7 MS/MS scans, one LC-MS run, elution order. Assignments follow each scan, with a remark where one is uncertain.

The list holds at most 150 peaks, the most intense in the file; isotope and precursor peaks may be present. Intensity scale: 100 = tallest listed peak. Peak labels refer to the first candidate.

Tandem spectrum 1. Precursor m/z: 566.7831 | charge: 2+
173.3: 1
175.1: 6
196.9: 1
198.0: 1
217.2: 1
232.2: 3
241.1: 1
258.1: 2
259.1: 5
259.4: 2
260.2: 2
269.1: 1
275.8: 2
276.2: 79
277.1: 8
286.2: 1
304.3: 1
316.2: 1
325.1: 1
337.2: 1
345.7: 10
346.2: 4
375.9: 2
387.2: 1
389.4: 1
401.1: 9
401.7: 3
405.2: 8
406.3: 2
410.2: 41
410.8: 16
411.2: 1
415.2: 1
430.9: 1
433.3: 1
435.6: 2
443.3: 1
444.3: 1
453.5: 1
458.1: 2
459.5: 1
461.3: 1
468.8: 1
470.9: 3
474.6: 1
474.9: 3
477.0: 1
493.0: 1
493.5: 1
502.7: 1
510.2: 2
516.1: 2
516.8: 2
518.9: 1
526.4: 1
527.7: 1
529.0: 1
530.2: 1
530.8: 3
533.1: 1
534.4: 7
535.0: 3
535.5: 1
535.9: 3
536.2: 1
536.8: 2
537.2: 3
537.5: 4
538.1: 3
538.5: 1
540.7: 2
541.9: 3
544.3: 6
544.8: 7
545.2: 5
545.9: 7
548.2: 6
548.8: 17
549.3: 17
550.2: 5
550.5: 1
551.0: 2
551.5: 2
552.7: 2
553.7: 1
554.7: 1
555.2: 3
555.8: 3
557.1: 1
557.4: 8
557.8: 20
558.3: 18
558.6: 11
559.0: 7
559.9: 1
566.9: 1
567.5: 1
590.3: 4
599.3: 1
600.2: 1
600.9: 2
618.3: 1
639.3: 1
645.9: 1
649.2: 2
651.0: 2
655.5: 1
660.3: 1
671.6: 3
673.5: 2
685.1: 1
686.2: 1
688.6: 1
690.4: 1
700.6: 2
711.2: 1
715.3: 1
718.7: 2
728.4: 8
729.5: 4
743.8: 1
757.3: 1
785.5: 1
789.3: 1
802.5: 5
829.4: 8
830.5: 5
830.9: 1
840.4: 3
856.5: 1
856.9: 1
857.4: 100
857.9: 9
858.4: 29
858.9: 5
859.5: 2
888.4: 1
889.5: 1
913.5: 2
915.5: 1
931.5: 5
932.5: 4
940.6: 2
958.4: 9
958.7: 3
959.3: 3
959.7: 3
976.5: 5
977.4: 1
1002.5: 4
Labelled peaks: [(857.4, "b7"), (276.2, "y2"), (410.2, "y6(2+)"), (557.8, "parent-H2O(2+)"), (558.6, "parent-NH3(2+)"), (345.7, "y5(2+)"), (401.1, "y6-H2O(2+)"), (958.4, "b8"), (405.2, "y3"), (728.4, "b6"), (829.4, "a7"), (175.1, "y1"), (931.5, "y7-NH3"), (1002.5, "y8-NH3"), (729.5, "b6 13C"), (840.4, "b7-NH3"), (510.2, "y8(2+)"), (406.3, "y3 13C")]
Peptide call: LAEEREETR, 0.98
Molecular formula: C45H77N15O19
From protein: Microprocessor complex subunit DGCR8 (DGCR8, Q8WYQ5)

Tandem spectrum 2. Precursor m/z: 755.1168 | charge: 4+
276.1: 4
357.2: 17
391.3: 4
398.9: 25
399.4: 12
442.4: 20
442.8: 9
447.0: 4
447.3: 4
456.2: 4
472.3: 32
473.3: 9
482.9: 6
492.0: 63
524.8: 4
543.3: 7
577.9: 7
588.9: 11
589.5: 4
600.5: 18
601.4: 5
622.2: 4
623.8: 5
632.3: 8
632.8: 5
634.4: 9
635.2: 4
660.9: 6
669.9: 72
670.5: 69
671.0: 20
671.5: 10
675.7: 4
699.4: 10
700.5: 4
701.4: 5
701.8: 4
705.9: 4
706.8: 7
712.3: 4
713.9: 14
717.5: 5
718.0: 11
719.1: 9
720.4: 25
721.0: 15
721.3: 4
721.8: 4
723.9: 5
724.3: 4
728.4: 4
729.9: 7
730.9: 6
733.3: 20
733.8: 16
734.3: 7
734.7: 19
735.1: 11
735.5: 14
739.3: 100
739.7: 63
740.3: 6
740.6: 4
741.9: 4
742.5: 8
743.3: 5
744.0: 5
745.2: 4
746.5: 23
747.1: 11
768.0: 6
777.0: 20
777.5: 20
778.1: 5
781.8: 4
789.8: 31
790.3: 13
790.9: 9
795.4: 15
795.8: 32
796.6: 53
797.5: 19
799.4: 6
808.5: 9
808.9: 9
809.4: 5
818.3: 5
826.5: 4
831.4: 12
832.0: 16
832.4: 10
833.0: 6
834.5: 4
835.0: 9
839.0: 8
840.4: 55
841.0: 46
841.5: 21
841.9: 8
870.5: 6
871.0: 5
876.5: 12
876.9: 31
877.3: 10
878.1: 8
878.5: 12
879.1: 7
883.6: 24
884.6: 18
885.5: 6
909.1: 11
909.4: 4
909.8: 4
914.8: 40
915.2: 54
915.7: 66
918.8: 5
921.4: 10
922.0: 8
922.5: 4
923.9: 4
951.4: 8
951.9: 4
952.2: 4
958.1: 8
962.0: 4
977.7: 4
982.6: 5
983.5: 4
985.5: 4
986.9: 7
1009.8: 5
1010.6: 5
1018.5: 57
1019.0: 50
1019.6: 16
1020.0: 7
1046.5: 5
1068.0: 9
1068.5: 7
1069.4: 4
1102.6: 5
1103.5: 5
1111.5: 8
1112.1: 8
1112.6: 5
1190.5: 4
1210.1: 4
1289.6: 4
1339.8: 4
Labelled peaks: [(669.9, "y13(2+)"), (492.0, "y9(2+)"), (1018.5, "b18(2+)"), (840.4, "b14(2+)"), (915.2, "y25(3+)"), (796.6, "y7"), (795.8, "y22(3+)"), (472.3, "y4"), (876.9, "y24(3+)"), (789.8, "b13(2+)"), (398.9, "y7(2+)"), (720.4, "y14(2+)"), (883.6, "y8"), (733.3, "b12(2+)"), (777.0, "y15(2+)"), (442.4, "y8(2+)"), (797.5, "y7 13C"), (600.5, "y5"), (884.6, "y8 13C"), (588.9, "b9(2+)"), (699.4, "y6"), (921.4, "y18(2+)"), (473.3, "y4 13C"), (634.4, "b5"), (1068.0, "b19(2+)"), (632.3, "b10(2+)"), (601.4, "y5 13C"), (982.6, "y9"), (391.3, "b3"), (700.5, "y6 13C"), (635.2, "b5 13C"), (276.1, "b2")]
Peptide call: M[Oxidation]KDNEEREQSSDLTPSGDVSPVKPLSR, 0.99
Molecular formula: C123H205N37O49S
From protein: Microprocessor complex subunit DGCR8 (DGCR8, Q8WYQ5)

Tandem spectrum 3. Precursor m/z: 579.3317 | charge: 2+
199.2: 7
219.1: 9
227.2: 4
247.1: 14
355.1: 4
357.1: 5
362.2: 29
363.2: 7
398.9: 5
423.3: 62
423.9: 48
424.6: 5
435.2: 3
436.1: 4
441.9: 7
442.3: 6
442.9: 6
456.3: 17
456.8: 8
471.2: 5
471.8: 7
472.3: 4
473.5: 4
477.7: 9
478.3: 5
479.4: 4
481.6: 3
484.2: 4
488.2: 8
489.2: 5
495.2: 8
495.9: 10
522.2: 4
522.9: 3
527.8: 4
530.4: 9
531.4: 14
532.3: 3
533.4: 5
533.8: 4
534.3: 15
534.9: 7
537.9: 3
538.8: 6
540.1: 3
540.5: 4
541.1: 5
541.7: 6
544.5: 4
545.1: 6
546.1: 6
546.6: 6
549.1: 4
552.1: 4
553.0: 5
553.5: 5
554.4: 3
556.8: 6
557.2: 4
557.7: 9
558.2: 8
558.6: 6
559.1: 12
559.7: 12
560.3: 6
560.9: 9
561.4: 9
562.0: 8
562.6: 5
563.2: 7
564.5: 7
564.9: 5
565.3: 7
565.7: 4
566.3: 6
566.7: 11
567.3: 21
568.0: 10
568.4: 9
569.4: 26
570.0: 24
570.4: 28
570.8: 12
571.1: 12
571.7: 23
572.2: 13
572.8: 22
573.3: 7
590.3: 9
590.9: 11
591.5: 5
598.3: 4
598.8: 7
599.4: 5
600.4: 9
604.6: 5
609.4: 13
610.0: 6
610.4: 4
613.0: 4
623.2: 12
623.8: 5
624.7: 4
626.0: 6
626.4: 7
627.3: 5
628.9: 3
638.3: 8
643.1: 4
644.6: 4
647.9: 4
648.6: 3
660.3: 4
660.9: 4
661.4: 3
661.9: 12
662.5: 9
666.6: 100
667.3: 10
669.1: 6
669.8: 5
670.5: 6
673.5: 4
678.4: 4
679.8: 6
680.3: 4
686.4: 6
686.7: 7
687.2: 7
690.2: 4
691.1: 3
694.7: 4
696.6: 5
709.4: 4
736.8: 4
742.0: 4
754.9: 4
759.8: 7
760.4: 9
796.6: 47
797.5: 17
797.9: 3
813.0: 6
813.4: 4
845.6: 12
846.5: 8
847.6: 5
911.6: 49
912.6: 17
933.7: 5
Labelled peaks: nothing assigned
Peptide call: no reliable match

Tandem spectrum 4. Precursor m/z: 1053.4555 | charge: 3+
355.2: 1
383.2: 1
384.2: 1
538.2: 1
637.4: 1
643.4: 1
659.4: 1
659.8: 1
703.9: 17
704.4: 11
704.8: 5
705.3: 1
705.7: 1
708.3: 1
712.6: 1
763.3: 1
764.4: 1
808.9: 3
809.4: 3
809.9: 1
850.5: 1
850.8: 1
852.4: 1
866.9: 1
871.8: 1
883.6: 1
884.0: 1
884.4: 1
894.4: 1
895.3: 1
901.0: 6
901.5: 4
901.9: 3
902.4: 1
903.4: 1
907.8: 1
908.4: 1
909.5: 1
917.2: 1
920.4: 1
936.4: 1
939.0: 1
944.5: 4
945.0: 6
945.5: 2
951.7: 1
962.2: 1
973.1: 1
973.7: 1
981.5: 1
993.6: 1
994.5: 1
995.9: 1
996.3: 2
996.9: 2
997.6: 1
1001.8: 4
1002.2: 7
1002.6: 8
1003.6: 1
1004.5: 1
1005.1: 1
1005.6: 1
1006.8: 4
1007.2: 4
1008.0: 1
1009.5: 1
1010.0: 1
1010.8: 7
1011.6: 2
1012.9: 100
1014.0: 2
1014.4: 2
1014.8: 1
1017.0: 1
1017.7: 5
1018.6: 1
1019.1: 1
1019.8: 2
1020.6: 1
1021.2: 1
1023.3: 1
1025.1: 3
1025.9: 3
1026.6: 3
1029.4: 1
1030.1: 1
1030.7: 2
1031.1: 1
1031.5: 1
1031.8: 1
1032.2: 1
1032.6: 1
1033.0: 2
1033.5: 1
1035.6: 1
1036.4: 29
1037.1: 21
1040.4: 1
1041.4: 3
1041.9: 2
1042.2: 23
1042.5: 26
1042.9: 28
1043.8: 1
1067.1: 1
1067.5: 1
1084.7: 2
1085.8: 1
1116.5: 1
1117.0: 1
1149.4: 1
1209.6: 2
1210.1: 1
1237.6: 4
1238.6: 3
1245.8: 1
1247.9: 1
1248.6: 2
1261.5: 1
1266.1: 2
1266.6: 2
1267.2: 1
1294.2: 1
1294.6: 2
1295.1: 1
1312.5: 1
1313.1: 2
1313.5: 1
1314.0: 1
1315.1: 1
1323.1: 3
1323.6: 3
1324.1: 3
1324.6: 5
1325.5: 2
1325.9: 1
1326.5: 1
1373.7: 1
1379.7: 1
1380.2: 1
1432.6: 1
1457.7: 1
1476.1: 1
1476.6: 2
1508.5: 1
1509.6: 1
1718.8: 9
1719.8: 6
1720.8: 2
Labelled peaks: nothing assigned
Peptide call: none found

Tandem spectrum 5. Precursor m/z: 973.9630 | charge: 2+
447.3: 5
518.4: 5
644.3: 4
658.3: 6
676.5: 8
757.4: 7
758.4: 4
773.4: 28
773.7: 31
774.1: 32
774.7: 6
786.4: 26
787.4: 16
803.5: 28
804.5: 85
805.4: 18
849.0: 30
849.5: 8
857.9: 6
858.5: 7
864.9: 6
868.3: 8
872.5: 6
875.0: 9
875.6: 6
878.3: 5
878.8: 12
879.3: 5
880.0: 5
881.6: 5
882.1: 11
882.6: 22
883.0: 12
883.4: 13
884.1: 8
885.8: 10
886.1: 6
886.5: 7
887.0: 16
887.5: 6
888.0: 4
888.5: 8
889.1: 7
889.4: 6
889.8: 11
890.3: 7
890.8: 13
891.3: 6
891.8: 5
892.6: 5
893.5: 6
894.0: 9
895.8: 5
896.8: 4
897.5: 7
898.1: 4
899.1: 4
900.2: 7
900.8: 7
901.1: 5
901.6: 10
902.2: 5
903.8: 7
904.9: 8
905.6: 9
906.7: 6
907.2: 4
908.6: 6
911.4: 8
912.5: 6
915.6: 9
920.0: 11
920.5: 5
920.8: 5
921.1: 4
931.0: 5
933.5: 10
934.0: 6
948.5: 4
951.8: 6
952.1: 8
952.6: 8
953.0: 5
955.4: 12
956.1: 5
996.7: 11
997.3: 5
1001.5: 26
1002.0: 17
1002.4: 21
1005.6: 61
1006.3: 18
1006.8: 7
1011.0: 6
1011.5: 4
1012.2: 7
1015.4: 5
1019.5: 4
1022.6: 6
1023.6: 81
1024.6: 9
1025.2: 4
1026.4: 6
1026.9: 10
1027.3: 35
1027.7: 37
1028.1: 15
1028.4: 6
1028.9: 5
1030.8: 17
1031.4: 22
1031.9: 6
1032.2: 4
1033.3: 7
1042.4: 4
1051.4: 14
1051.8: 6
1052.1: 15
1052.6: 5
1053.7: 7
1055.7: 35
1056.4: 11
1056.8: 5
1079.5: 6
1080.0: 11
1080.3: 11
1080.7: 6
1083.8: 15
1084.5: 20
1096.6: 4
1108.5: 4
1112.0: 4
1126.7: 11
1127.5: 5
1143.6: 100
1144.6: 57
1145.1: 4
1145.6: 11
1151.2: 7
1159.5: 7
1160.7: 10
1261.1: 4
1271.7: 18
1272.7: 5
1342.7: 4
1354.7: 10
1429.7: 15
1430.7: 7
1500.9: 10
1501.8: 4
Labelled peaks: [(1143.6, "y11"), (804.5, "b8"), (803.5, "y7"), (786.4, "b8-H2O"), (805.4, "b8 13C"), (1271.7, "y12"), (1429.7, "y14"), (901.6, "b9"), (1354.7, "b14"), (1500.9, "y15"), (1430.7, "y14 13C"), (658.3, "b7-H2O"), (1272.7, "y12 13C"), (447.3, "b4"), (518.4, "b5"), (1342.7, "y13"), (1501.8, "y15 13C")]
Peptide call: M[Oxidation]SIVASAQPGGEPLC[Carbamidomethyl]TVDV, 0.90
Molecular formula: C81H135N21O30S2
From protein: Microprocessor complex subunit DGCR8 (DGCR8, Q8WYQ5)

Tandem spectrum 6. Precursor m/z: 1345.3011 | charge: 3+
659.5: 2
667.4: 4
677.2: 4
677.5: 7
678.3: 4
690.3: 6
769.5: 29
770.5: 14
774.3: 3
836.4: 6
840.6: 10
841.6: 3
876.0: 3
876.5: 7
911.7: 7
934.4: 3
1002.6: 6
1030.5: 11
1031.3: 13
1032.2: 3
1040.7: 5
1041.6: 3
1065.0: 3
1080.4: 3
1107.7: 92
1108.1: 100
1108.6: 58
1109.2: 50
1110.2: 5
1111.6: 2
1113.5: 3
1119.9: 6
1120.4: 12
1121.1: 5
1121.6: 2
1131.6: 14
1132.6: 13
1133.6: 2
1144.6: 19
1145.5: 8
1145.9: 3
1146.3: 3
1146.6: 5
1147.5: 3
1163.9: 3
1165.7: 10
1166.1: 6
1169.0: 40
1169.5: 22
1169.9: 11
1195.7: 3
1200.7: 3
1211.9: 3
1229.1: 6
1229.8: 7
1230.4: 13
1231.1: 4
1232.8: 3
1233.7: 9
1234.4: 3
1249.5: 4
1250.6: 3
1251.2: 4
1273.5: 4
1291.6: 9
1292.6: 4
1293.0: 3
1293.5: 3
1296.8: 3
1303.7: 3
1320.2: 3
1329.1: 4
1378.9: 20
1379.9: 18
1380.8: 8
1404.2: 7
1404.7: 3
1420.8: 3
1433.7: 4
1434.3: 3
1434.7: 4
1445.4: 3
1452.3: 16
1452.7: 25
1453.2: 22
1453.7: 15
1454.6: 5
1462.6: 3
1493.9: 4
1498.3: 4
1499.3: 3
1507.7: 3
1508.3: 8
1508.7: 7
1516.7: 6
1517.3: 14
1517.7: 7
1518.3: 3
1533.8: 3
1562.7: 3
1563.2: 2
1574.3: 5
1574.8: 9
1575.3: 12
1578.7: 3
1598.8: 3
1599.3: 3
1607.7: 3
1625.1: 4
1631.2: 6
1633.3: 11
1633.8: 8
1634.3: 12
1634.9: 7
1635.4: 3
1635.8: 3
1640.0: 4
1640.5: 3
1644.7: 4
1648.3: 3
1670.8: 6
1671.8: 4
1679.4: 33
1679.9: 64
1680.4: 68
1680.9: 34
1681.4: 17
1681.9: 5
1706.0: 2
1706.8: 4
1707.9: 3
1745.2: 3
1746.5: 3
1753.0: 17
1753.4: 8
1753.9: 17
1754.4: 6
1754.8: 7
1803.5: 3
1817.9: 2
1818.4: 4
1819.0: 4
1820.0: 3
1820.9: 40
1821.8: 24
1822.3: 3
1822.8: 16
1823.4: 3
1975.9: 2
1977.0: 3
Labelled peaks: [(1107.7, "y23(2+)"), (1169.0, "y35(3+)"), (1820.9, "b17"), (1679.4, "y34(2+)"), (769.5, "y8"), (1821.8, "b17 13C"), (1453.2, "b28-H2O(2+)"), (1378.9, "y15"), (1379.9, "y15 13C"), (1753.0, "y35(2+)"), (1452.3, "y30(2+)"), (1131.6, "b10"), (770.5, "y8 13C"), (1132.6, "b10 13C"), (1633.3, "b32(2+)"), (1030.5, "y21(2+)"), (840.6, "y9"), (911.7, "y10"), (1002.6, "b9"), (1040.7, "y11"), (1574.3, "y32(2+)"), (1493.9, "y16"), (1041.6, "y11 13C"), (841.6, "y9 13C")]
Peptide call: SAELEFPLDEPDSM[Oxidation]GADPGPPDEKDPLGAEAAPGALGQVK, 0.90
Molecular formula: C174H269N43O65S
From protein: Microprocessor complex subunit DGCR8 (DGCR8, Q8WYQ5)

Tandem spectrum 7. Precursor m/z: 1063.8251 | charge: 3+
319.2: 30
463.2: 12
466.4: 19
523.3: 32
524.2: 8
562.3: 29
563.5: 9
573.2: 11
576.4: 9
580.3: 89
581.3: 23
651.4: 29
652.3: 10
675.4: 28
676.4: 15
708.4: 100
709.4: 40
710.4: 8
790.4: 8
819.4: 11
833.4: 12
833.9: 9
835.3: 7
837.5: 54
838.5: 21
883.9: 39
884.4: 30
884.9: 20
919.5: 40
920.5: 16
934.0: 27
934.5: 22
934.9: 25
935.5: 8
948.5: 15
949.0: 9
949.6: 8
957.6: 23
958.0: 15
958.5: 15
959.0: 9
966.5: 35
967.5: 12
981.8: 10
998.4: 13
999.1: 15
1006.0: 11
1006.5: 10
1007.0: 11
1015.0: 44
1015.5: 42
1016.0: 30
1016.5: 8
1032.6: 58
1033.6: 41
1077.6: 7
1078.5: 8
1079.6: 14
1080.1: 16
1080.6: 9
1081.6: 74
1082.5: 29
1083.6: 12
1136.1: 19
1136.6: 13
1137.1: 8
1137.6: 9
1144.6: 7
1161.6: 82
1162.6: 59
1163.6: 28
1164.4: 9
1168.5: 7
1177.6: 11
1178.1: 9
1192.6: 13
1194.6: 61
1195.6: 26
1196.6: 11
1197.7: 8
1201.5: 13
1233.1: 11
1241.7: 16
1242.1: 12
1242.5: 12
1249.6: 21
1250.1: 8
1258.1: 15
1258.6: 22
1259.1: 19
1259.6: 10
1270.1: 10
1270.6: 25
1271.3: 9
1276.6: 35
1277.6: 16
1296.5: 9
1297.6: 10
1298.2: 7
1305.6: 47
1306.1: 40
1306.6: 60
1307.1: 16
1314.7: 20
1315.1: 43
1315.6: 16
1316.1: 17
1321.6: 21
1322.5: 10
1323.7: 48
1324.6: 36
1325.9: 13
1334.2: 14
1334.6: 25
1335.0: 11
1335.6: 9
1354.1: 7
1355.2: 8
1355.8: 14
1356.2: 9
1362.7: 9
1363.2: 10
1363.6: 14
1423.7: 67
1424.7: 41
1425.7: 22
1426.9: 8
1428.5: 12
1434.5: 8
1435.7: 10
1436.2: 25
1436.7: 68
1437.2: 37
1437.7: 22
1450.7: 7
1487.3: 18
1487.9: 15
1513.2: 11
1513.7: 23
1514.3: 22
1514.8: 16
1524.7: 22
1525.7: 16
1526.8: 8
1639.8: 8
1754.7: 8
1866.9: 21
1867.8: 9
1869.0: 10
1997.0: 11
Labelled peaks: [(708.4, "y8"), (580.3, "y6"), (1161.6, "b10"), (1081.6, "y11"), (1436.7, "y14"), (1423.7, "b12"), (1194.6, "y12"), (1162.6, "b10 13C"), (1032.6, "b9"), (837.5, "y9"), (1323.7, "y13"), (1305.6, "b23(2+)"), (1015.0, "y19(2+)"), (1033.6, "b9 13C"), (1424.7, "b12 13C"), (919.5, "b8"), (709.4, "y8 13C"), (883.9, "y17(2+)"), (1324.6, "y13 13C"), (966.5, "y10"), (1276.6, "b11"), (523.3, "y5"), (319.2, "y3"), (562.3, "b5"), (651.4, "y7"), (1082.5, "y11 13C"), (675.4, "b6"), (934.0, "b16(2+)"), (1195.6, "y12 13C"), (1436.2, "b26(2+)"), (581.3, "y6 13C"), (957.6, "y18(2+)"), (1524.7, "b13"), (838.5, "y9 13C"), (1866.9, "b16"), (1314.7, "y24(2+)"), (466.4, "y4"), (1136.1, "y21(2+)"), (920.5, "b8 13C"), (1277.6, "b11 13C"), (1241.7, "b21(2+)"), (1525.7, "b13 13C"), (676.4, "b6 13C"), (1258.1, "y23(2+)"), (1334.2, "b24(2+)"), (1079.6, "y20(2+)"), (998.4, "b17(2+)"), (833.4, "y16(2+)"), (463.2, "b4"), (967.5, "y10 13C"), (652.3, "y7 13C"), (1270.1, "b22(2+)"), (1362.7, "b25(2+)"), (1867.8, "b16 13C"), (524.2, "y5 13C"), (1639.8, "b14"), (790.4, "b7"), (1144.6, "b10-NH3")]
Peptide call: VEYAVLDELEDFTDNLELDEEGAGGFTAK, 0.99
Molecular formula: C140H209N31O54
From protein: Microprocessor complex subunit DGCR8 (DGCR8, Q8WYQ5)

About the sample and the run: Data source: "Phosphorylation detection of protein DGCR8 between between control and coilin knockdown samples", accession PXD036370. Sample source (organism): Homo sapiens. The study identifies and quantifies phosphorylated peptides of the protein DGCR8 in control cells and in cells with coilin knocked down. DGCR8 was isolated as a band on an SDS-PAGE gel, digested in the gel and analysed by LC-MS/MS. There is one run per condition. Experimental condition: material: DGCR8 protein gel band; genotype: control; extract: in-gel tryptic digest. Cleavage enzyme: trypsin. Spectra from Orbitrap Fusion, fragmentation method CID. Fragments were measured at unit resolution, so match them within 0.5 m/z.